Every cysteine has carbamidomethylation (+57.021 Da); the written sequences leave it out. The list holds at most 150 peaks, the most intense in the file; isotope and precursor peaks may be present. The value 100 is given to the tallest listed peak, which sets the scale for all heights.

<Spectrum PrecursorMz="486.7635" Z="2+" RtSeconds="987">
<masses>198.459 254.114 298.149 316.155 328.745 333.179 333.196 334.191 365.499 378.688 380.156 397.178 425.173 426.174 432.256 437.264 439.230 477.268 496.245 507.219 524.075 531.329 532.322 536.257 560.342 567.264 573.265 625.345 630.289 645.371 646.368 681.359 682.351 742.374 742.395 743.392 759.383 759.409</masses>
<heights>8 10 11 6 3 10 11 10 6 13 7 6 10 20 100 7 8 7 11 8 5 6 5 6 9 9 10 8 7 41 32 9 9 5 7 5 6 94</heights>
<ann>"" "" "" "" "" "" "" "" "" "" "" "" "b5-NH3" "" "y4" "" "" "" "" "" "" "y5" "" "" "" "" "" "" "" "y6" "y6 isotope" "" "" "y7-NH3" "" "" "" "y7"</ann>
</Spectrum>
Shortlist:
* GGVNNVVSAR - 90%
Elemental formula: C39H69N15O14
Calculated monoisotopic mass: 971.5148 Da
Error: -2.5 ppm
Backbone bonds with an ion: 4 of 9
Species: Flavobacterium johnsoniae
Order taken from the database: G1-V3, V7-R10

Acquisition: Organism: Flavobacterium johnsoniae. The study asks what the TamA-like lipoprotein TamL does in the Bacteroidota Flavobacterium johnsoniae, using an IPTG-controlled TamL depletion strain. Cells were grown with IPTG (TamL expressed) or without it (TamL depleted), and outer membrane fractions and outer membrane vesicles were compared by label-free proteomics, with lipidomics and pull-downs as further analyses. enzyme=trypsin. The data come from timsTOF Pro.